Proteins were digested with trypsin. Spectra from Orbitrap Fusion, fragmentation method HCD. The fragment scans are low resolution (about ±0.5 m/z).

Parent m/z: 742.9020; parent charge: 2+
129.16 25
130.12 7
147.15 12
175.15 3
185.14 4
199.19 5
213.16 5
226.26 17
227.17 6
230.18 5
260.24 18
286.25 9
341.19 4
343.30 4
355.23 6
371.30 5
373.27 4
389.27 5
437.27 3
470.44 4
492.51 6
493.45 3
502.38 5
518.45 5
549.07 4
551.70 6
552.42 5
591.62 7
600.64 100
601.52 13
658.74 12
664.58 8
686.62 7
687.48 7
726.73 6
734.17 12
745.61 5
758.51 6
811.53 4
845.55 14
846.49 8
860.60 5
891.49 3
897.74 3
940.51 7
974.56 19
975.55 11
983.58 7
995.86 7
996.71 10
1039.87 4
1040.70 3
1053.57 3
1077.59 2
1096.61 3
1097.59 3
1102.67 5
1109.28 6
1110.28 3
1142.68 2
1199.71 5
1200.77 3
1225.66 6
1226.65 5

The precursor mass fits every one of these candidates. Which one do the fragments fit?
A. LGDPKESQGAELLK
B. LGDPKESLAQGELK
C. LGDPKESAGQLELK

C - LGDPKESAGQLELK. Series b and y, matched ions: 16 for A, 16 for B and 19 for C.

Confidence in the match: 99%
Marked peaks:
* 129.16 = y1-18
* 147.15 = y1
* 260.24 = y2
* 286.25 = b3
* 355.23 = a4
* 371.30 = y3-18
* 389.27 = y3
* 502.38 = y4
* 600.64 = y11(2+)
* 686.62 = y13(2+)
* 687.48 = y6
* 734.17 = p-18(2+)
* 758.51 = y7
* 845.55 = y8
* 846.49 = y8 13C
* 974.56 = y9
* 975.55 = y9 13C
* 983.58 = b10
* 1096.61 = b11
* 1097.59 = b11 13C
* 1102.67 = y10
* 1199.71 = y11
* 1200.77 = y11 13C
* 1225.66 = b12
* 1226.65 = b12 13C